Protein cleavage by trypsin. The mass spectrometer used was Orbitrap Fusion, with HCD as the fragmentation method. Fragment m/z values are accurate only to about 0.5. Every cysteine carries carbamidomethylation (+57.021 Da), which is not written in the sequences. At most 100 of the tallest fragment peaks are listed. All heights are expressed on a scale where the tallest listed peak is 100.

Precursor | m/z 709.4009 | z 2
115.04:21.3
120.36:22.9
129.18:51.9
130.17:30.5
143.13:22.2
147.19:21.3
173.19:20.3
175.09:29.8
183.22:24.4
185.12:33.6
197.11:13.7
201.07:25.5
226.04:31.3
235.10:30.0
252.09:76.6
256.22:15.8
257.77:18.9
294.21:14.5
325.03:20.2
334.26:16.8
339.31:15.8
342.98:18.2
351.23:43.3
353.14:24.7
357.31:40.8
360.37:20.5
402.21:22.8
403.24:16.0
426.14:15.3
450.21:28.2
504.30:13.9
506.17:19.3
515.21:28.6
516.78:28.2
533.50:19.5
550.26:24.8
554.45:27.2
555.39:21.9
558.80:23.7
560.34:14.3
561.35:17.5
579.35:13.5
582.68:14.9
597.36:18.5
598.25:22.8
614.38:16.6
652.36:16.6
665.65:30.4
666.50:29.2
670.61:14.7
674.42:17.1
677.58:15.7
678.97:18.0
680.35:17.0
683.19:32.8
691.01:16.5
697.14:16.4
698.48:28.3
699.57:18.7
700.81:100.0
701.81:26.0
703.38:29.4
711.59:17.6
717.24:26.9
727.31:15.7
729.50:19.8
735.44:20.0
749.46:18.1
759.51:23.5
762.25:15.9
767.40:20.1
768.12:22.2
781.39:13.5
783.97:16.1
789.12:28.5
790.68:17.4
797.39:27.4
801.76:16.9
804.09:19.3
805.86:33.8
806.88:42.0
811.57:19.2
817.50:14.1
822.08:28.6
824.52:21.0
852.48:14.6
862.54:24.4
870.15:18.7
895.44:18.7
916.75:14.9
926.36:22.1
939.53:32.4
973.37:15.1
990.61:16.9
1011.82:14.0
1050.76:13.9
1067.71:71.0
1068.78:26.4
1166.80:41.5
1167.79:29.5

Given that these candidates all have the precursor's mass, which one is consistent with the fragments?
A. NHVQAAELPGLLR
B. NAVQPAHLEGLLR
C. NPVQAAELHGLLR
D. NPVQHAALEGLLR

Candidate A, NHVQAAELPGLLR. Series b and y, matched ions: 11 for A, 3 for B, 3 for C and 4 for D.

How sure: 0.99
Labelled peaks:
  175.09 y1
  235.10 b2-NH3
  252.09 b2
  334.26 b3-NH3
  351.23 b3
  550.26 b5
  555.39 y5
  652.36 y12^2+
  700.81 prec-H2O^2+
  797.39 y7
  939.53 y9
  1067.71 y10
  1068.78 y10 13C
  1166.80 y11
  1167.79 y11 13C